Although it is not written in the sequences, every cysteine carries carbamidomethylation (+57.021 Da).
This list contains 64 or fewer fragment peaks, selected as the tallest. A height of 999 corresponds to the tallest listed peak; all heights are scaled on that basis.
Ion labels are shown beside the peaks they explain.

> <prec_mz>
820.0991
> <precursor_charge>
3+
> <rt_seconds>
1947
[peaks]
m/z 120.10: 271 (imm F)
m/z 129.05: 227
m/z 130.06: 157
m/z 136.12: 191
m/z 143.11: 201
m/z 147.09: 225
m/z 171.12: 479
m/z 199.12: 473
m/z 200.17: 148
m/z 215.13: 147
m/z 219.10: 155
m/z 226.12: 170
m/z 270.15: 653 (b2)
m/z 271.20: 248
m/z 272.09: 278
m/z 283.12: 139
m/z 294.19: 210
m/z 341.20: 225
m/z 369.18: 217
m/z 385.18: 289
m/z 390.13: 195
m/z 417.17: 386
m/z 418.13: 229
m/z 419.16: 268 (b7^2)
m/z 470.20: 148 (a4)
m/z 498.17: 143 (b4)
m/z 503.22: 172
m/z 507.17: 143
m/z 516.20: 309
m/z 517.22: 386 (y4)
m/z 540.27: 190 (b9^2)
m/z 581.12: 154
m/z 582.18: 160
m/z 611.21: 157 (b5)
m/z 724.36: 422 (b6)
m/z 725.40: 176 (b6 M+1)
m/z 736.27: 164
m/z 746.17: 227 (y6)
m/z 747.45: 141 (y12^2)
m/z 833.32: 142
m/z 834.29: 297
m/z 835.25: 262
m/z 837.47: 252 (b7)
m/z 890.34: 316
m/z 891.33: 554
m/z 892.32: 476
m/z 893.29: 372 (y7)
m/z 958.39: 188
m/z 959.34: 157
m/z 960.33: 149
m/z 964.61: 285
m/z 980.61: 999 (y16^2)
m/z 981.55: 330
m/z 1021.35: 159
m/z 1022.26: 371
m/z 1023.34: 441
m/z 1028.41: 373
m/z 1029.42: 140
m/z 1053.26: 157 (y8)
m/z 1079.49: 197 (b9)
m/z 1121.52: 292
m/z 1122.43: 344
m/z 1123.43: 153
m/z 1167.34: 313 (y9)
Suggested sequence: IREVLIIQNVLNCFNDDQVR (99%)
Modified residues: only the fixed ones
Mass error: -1.8 ppm
Matched intensity: 32%
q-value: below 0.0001
Measured neutral mass: 2457.275 Da
Residues the ladder does not order: I1-R2, E3-V4, V10-L11, N15-D16, D17-R20

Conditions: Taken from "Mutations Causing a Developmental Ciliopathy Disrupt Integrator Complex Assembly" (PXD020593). Species listed for the study: Drosophila melanogaster and Homo sapiens. The sample: strain: S2. Proteins were cut into peptides with trypsin. Analysis was carried out on Orbitrap Fusion. Fragment tolerance: 0.5 m/z.